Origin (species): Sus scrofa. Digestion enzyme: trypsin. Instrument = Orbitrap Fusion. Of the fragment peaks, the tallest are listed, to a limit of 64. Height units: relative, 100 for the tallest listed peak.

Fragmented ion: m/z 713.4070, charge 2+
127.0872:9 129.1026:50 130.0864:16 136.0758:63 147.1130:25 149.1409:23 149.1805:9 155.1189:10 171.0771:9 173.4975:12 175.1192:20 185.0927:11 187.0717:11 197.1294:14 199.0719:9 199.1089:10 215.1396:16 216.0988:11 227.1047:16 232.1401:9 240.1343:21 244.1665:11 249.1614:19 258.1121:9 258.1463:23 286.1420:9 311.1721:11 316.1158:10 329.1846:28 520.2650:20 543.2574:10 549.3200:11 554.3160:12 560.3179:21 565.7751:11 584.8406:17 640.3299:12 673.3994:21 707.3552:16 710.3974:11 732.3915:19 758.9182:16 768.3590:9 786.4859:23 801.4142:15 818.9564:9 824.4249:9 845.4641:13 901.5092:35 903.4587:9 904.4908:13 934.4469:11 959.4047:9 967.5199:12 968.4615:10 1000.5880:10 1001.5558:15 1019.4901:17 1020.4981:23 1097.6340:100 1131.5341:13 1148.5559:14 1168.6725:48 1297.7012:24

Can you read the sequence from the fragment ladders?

The uncharged mass of the precursor at m/z 713.4070 (2+) is 1424.799 Da.

y-ion series, C-terminus onward, starting at 19.018 (water plus a proton):
y1 175.1192: +156.1014 = R
y2 232.1401: +57.0209 = G
y? 560.3179: +328.1778 = an unread stretch
y? 673.3994: +113.0815 = L/I
y? 786.4859: +113.0865 = L/I
y? 901.5092: +115.0233 = D
y? 1000.5880: +99.0788 = V
y? 1097.6340: +97.0460 = P
y? 1168.6725: +71.0385 = A
y? 1297.7012: +129.0287 = E
Remaining mass between the last y ion and MH+: 128.11 = K

Beginning at a proton (1.007), read the b ions from the N-terminus:
b2 258.1463: +257.1390 = possibly E + K, or R + T
b3 329.1846: +71.0383 = A
b? 640.3299: +311.1453 = an unread stretch

These singly charged ions give only part of the sequence: KEAPVDLL{328.1778}GR. L = Leu or Ile.

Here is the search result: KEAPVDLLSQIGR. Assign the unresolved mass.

Gap 328.1778 -> SQI (328.175)
The peptide's calculated mass is 1424.799 Da.

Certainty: firm, 99%
Fragment annotation: 175.1192 [y1+] | 232.1401 [y2+] | 240.1343 [b2-H2O+] | 258.1463 [b2+] | 311.1721 [b3-H2O+] | 329.1846 [b3+] | 549.3200 [y10++] | 560.3179 [y5+] | 584.8406 [y11++] | 640.3299 [b6+] | 673.3994 [y6+] | 786.4859 [y7+] | 901.5092 [y8+] | 1000.5880 [y9+] | 1097.6340 [y10+] | 1168.6725 [y11+] | 1297.7012 [y12+]